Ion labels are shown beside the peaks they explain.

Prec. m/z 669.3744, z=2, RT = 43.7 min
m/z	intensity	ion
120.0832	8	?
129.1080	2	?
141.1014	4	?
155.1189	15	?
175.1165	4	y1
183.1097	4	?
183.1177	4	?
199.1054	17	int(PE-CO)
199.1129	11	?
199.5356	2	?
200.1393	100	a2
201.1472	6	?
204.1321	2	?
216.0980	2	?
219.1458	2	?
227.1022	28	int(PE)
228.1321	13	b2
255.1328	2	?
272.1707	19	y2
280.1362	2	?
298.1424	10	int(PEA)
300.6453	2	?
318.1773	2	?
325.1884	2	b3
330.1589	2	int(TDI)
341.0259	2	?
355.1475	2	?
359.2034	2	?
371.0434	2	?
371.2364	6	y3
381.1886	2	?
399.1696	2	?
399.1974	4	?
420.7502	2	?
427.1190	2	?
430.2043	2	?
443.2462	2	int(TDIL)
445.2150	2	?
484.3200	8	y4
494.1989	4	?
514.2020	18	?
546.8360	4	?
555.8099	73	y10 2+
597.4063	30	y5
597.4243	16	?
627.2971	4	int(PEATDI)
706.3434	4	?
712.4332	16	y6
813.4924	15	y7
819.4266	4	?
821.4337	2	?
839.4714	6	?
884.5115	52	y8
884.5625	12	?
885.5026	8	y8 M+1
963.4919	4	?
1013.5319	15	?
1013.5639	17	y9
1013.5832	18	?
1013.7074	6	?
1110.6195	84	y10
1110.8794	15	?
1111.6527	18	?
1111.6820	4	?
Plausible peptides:
- NIPEATDILVPR, secure, 99%
Elemental formula: C59H100N16O19
Calculated mass: 1336.7351 Da
Mass error: -0.6 ppm
Bonds covered: 10 of 11
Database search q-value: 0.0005
Observed mass: 1336.734 Da
Stretches of unproven order: N1-I2

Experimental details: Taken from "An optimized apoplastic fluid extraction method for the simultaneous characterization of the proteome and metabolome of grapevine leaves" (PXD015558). The sample comes from Vitis vinifera. The study optimises a vacuum-infiltration-centrifugation method to extract apoplastic fluid from grapevine leaves for simultaneous proteome and metabolome profiling. Two cultivars, Trincadeira and Regent, were sampled from clonal plants. Proteins were fractionated by 1D gel and digested in-gel. Conditions of this sample: material: leaf apoplastic fluid; extract: apoplastic proteins, methanol/ammonium acetate precipitated, in-gel trypsin digest. Digestion of the proteins employed trypsin. Data acquired on TripleTOF 6600.